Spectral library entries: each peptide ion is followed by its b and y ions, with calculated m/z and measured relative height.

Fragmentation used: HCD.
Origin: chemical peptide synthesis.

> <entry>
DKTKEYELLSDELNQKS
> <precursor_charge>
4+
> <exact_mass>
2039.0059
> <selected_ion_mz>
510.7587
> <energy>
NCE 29
> (106.05, 312) "y1+"
> (234.14, 237) "y2+"
> (238.63, 56) "y4++"
> (244.13, 80) "b2+"
> (295.17, 117) "y5++"
> (345.18, 141) "b3+"
> (362.20, 130) "y3+"
> (383.19, 26) "b6++"
> (447.71, 66) "b7++"
> (476.25, 1000) "y4+"
> (504.26, 460) "b8++"
> (560.28, 45) "b14+++"
> (560.80, 302) "b9++"
> (565.95, 138) "y14+++"
> (589.33, 284) "y5+"
> (604.31, 138) "b10++"
> (642.33, 133) "y16+++"
> (661.83, 731) "b11++"
> (718.37, 80) "y6+"
> (726.35, 377) "b12++"
> (765.38, 33) "b6+"
> (894.42, 64) "b7+"
> (1007.50, 125) "b8+"
> (1120.59, 59) "b9+"

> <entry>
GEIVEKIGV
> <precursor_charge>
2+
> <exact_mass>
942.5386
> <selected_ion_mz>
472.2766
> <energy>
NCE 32
> (118.09, 135) "y1+"
> (175.11, 153) "y2+"
> (187.07, 754) "b2+"
> (288.19, 92) "y3+"
> (300.16, 361) "b3+"
> (322.70, 56) "y6++"
> (379.24, 60) "y7++"
> (399.22, 81) "b4+"
> (416.29, 373) "y4+"
> (545.33, 1000) "y5+"
> (644.40, 956) "y6+"
> (757.48, 198) "y7+"
> (769.45, 57) "b7+"
> (826.47, 40) "b8+"

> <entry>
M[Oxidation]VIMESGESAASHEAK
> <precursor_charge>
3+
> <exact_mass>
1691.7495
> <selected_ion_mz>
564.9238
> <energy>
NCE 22
> (147.11, 15) "y1+"
> (218.15, 18) "y2+"
> (247.11, 184) "b2+"
> (357.18, 18) "y7++"
> (360.20, 127) "b3+"
> (400.70, 55) "y8++"
> (491.24, 21) "b4+"
> (493.73, 13) "y10++"
> (537.25, 153) "y11++"
> (571.28, 45) "y5+"
> (601.77, 158) "y12++"
> (620.28, 12) "b5+"
> (642.32, 51) "y6+"
> (667.29, 474) "y13++"
> (713.36, 17) "y7+"
> (723.83, 1000) "y14++"
> (738.31, 19) "b14++"
> (773.36, 62) "y15++"
> (800.39, 15) "y8+"

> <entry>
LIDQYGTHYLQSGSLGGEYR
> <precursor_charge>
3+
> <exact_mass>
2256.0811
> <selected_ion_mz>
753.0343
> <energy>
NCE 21
> (175.12, 64) "y1+"
> (227.18, 308) "b2+"
> (338.18, 56) "y2+"
> (342.20, 93) "b3+"
> (347.68, 27) "y6++"
> (463.22, 48) "y9++"
> (470.26, 55) "b4+"
> (524.25, 181) "y4+"
> (527.25, 99) "y10++"
> (546.26, 76) "b9++"
> (581.27, 793) "y5+"
> (602.80, 52) "b10++"
> (633.32, 88) "b5+"
> (665.33, 26) "y12++"
> (666.83, 247) "b11++"
> (694.35, 184) "y6+"
> (710.35, 132) "b12++"
> (733.85, 30) "y13++"
> (738.86, 91) "b13++"
> (781.38, 177) "y7+"
> (782.38, 286) "b14++"
> (784.38, 43) "y14++"
> (812.89, 278) "y15++"
> (838.41, 200) "y8+"
> (838.92, 108) "b15++"
> (867.43, 99) "b16++"
> (894.42, 231) "y16++"
> (925.44, 363) "y9+"
> (928.45, 24) "b8+"
> (958.45, 78) "y17++"
> (960.46, 22) "b18++"
> (1015.96, 1000) "y18++"
> (1053.50, 140) "y10+"
> (1072.51, 91) "y19++"
> (1091.52, 52) "b9+"
> (1204.60, 97) "b10+"
> (1332.66, 54) "b11+"

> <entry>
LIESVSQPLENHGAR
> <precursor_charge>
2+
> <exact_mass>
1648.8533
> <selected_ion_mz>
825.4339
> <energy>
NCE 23
> (175.12, 25) "y1+"
> (227.18, 44) "b2+"
> (303.18, 46) "y3+"
> (356.22, 34) "b3+"
> (440.24, 37) "y4+"
> (443.25, 36) "b4+"
> (447.23, 24) "y8++"
> (542.32, 83) "b5+"
> (554.28, 89) "y5+"
> (647.83, 200) "y12++"
> (683.32, 66) "y6+"
> (712.35, 309) "y13++"
> (757.41, 151) "b7+"
> (893.46, 1000) "y8+"
> (1021.52, 144) "y9+"
> (1108.55, 504) "y10+"
> (1207.62, 33) "y11+"
> (1423.69, 70) "y13+"